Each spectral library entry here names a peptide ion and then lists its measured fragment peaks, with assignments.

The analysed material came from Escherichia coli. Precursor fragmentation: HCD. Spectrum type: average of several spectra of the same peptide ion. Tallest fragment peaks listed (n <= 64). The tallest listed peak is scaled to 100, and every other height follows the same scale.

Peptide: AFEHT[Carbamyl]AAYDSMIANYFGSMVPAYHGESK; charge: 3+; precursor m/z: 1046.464
(888.4197, 100) y8
(1262.5806, 35) y12
(136.0759, 28) immonium Y
(1409.6493, 27) y13
(1267.5020, 26) b11
(557.2670, 24) y5
(1136.4620, 22) b10
(771.3413, 21) b7
(104.0533, 19) immonium M
(987.4882, 18) y9
(1249.4930, 17) b11-H2O
(864.8685, 15) b15^2
(1118.4343, 14)
(120.0811, 13) immonium F
(1049.4304, 12) b9
(568.7353, 12) b10^2
(720.3294, 11) y6
(420.2089, 11) y4
(934.4040, 11) b8
(110.0717, 10) immonium H
(284.1239, 10)
(1205.5597, 9) y11
(1676.8805, 9)
(690.7968, 9) b12^2
(302.5676, 9)
(444.7135, 8) y8^2
(870.4089, 8) y8-H2O
(838.9432, 8)
(302.1345, 8)
(629.2666, 8) b5
(655.2830, 7) int. PAYHGE
(625.2496, 7) b11-H2O^2
(528.2190, 7)
(1381.5850, 7)
(250.1186, 7) int. NY-CO
(234.1450, 7) y2
(682.2939, 7) b6-H2O
(186.0874, 6) int. AN
(842.9046, 6)
(726.3142, 6) b13^2
(981.4458, 6)
(1572.7104, 6) y14
(753.3307, 6) b7-H2O
(559.7298, 6) b10-H2O^2
(1452.6229, 6) b26^2
(175.1190, 6)
(1565.6696, 5) b14
(469.2193, 5) int. PAYH
(882.3753, 5)
(299.1714, 5) int. IAN
(1686.7512, 5) y15
(397.2079, 5)
(243.1092, 5) b4^2
(349.1502, 5) int. ANY
(634.2549, 5) b11^2
(1757.7928, 5) y16
(856.3597, 5) b15-NH3^2
(215.1027, 5)
(1411.6342, 5)
(791.3679, 4) y7
(1195.5405, 4)
(278.1134, 4) int. NY
(760.3241, 4)
(283.1441, 4)
Chance of being right: 0.99

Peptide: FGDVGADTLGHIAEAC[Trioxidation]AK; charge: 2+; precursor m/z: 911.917
(147.1126, 100) y1
(218.1496, 80) y2
(320.1236, 59) b3
(369.1433, 45) y3
(129.1022, 37) y1-H2O
(130.0863, 35) y1-NH3
(440.1790, 27) y4
(1454.6920, 25) b15
(1383.6516, 23) b14
(391.1977, 22) a4
(120.0808, 21) immonium F
(947.4234, 21) y9
(1404.6433, 21) y14
(1070.4885, 19) b11
(1183.5723, 18) b12
(640.2595, 18) y6
(1254.6042, 17) b13
(174.1602, 10)
(765.3901, 9)
(753.3433, 9) y7
(200.1392, 9) y2-H2O
(1276.5796, 8) y12
(1161.5593, 8) y11
(136.0753, 8)
(1523.7034, 8)
(836.4298, 8)
(1497.7380, 8)
(1042.4908, 8) y10-H2O
(551.2126, 7) y5-H2O
(1060.5171, 7) y10
(890.4054, 7) y8
(187.1072, 7)
(801.3204, 7)
(1258.5520, 7)
(157.1338, 7) int. IA-CO
(965.4658, 6)
(1594.7394, 6)
(175.1184, 6)
(110.0713, 6) immonium H
(989.4946, 6)
(1347.6305, 6) y13
(1155.5811, 6) a12
(185.1286, 6) int. IA
(419.1912, 6) b4
(592.3130, 6)
(727.8493, 6) b15^2
(228.1339, 6) int. VGA
(1165.5851, 5)
(205.0971, 5) b2
(185.1651, 5)
(876.4140, 5) b9
(1164.6115, 5)
(662.2705, 5) b7
(1037.5134, 5)
(547.2498, 5) b6
(244.1653, 5)
(1103.5723, 4)
(692.3375, 4) b14^2
(1331.6840, 4)
(894.4333, 4)
(569.2263, 4) y5
(493.2407, 4)
(1346.6760, 4)
(494.1529, 4)
Chance of being right: 0.99

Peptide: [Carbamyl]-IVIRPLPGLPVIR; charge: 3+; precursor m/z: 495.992
(484.3237, 100) y4
(129.1025, 81) a1
(665.4390, 81) y12^2
(615.9052, 48) y11^2
(889.5603, 46) b8
(242.6657, 35) y4^2
(157.0973, 35) b1
(204.1344, 28)
(175.1191, 23) y1
(846.5546, 21)
(961.6182, 20) y9
(751.4816, 19) y7
(654.4288, 17) y6
(735.4850, 17) b6
(387.2710, 16) y3
(136.0759, 15)
(974.6490, 13) a9
(197.1286, 12) int. PV
(185.1652, 11) int. VI-CO
(288.2031, 11) y2
(707.4918, 11) a6
(292.1289, 11)
(155.0816, 10) int. PG
(169.1336, 9) int. PV-CO
(253.1659, 9)
(181.0974, 8)
(467.2964, 8) y4-NH3
(733.4712, 8)
(634.4033, 8)
(525.3513, 7) b4
(369.2608, 7) y3-H2O
(861.5621, 7) a8
(460.2188, 7)
(271.1764, 7) y2-NH3
(256.1654, 7) b2
(688.3802, 7)
(120.0811, 6)
(376.2448, 6) y7^2
(835.4496, 6)
(218.1497, 6)
(147.1130, 6)
(872.5356, 5) b8-NH3
(818.5577, 5)
(213.1602, 5) int. VI
(268.1655, 5) int. LPG
(559.3652, 5) y10^2
(270.1927, 5) y2-H2O
(557.3396, 5)
(302.5765, 5)
(579.3983, 5)
(332.1932, 4)
(692.4829, 4)
(315.1662, 4)
(1002.6429, 4) b9
(304.1654, 4)
(597.4061, 4) y5
(486.2997, 4)
(279.0975, 4)
(275.1030, 4)
(551.4028, 4)
(158.0925, 4) y1-NH3
(747.4839, 4)
(931.6441, 4)
(240.1706, 3)
Chance of being right: 0.99

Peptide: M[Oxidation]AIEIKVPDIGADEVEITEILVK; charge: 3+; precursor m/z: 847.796
(229.1551, 100) y2-NH3
(920.5000, 45)
(198.0877, 24)
(1415.7642, 21) y13
(343.1611, 21)
(312.1558, 20) int. VPD
(317.1613, 20)
(507.2616, 20)
(213.0872, 19) int. PD
(870.9670, 18) y16^2
(805.4202, 15)
(442.2285, 14)
(345.1552, 14)
(217.1347, 11)
(326.1708, 11) int. PDI
(244.1298, 10)
(527.2836, 10)
(397.2468, 10)
(1287.7058, 10) y11
(425.2410, 9) int. VPDI
(944.5745, 8) y8
(315.1674, 8)
(473.2777, 8)
(230.0778, 7)
(274.1558, 7)
(359.2651, 7) y3
(197.1291, 7) int. VP
(183.1496, 7)
(611.3045, 7)
(246.1815, 7) y2
(169.1338, 6) int. VP-CO
(1043.6364, 6) y9
(246.0914, 6)
(1643.8696, 6) y15
(1172.6826, 6) y10
(215.1396, 6) int. IT
(1025.4829, 6)
(1358.7408, 6) y12
(1368.6534, 6)
(702.4419, 5) y6
(675.8237, 5)
(530.2977, 5)
(201.1241, 5)
(242.1498, 5) int. IGA
(668.3238, 5)
(230.1143, 5)
(1060.5944, 5)
(212.1034, 4)
(1123.5449, 4)
(573.3013, 4)
(1528.8477, 4) y14
(896.4414, 4)
(226.1188, 4)
(472.3516, 4) y4
(1039.4961, 4)
(569.2564, 4) int. PDIGAD
(213.1599, 4) int. LV
(211.1446, 3)
(360.1919, 3)
(571.2766, 3)
(298.1766, 3)
(227.1025, 3)
(530.8108, 3)
(937.4837, 3)
Chance of being right: 0.99